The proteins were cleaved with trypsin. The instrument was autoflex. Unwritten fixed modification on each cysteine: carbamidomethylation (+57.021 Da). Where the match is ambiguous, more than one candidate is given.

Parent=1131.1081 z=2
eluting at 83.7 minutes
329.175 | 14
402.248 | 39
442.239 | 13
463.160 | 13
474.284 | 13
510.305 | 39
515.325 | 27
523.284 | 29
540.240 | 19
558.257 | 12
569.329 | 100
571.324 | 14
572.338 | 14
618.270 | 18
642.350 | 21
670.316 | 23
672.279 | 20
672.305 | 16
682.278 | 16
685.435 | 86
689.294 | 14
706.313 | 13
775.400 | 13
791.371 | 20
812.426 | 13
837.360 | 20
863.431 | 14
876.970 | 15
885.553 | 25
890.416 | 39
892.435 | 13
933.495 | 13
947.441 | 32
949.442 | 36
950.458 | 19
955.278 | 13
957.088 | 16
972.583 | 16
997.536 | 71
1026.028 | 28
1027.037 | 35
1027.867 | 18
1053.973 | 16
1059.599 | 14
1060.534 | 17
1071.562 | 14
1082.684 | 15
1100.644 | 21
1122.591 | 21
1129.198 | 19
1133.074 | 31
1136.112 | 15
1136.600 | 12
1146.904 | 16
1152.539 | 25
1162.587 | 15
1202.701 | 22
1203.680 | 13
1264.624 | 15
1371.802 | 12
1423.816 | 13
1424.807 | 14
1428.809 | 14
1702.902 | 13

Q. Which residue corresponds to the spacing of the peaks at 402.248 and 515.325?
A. Gap of 113.077 observed, consistent with residue mass 113.084 for leucine or isoleucine (L/I).

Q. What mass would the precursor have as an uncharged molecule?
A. M = (m/z − 1.00728) × 2 = 2260.202 Da.

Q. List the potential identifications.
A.
1) PLWLCGYGLTQSTVGIIGLGR: very strong

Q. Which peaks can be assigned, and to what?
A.
- 402.248: y4+
- 510.305: b4+
- 515.325: y5+
- 685.435: y7+
- 885.553: y9+
- 890.416: b7+
- 947.441: b8+
- 972.583: y10+
- 1026.028: y19++
- 1060.534: b9+
- 1100.644: y11+
- 1122.591: precursor-NH3++
- 1371.802: y14+

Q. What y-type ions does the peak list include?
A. y4, y5, y7, y9, y10, y11, y14 and y19.

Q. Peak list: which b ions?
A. b4, b7, b8 and b9.

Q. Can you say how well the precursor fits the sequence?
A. The deviation from the calculated m/z of 1131.1092 is -1.0 ppm.